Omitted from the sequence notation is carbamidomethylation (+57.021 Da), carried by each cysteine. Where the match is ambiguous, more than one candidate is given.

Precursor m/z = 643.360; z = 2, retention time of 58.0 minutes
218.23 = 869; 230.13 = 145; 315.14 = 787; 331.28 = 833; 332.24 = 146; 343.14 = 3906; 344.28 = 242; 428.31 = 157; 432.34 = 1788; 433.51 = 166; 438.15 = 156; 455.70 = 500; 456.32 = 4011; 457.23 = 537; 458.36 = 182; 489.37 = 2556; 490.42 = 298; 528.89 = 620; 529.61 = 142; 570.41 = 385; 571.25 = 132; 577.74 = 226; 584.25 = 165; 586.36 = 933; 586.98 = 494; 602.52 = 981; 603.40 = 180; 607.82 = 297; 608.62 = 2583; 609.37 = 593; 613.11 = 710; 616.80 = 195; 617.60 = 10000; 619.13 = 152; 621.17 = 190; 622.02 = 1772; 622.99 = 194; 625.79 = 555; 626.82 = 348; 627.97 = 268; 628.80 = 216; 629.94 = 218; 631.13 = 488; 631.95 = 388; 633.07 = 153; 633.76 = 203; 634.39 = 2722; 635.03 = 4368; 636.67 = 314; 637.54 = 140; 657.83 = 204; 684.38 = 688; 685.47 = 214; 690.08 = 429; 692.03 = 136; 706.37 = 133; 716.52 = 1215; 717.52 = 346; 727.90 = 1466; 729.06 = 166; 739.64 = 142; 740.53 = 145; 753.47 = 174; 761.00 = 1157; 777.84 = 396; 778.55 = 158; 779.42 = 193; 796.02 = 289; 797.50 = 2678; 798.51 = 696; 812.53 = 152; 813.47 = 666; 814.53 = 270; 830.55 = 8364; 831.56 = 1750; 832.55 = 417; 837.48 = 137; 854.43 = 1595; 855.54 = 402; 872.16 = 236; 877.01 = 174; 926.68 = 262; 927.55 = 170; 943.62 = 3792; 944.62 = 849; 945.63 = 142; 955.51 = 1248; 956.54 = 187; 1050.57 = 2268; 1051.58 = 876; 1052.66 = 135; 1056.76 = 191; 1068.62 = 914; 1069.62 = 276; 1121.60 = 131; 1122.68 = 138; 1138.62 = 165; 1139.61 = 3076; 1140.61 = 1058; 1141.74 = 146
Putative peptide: QLTLDRTVDPK (confidence 0.35)
Observed mass: 1284.705 Da
Peak assignments: 830.55 -> y(7), 943.62 -> y(8), 343.14 -> b(3), 456.32 -> b(4), 1139.61 -> b(10), 813.47 -> y(7)-17, 926.68 -> y(8)-17, 315.14 -> a(3), 634.39 -> parent-18^2+, 457.23 -> b(4) isotope, 814.53 -> y(7)-17 isotope, 831.56 -> y(7) isotope, 944.62 -> y(8) isotope, 1140.61 -> b(10) isotope

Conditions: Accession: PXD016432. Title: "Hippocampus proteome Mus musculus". This sample is of Mus musculus origin. Enzyme used for proteolysis: trypsin. Spectra were acquired by CID fragmentation; the instrument was Orbitrap Fusion ETD. Expect fragment mass errors of up to 0.5 m/z.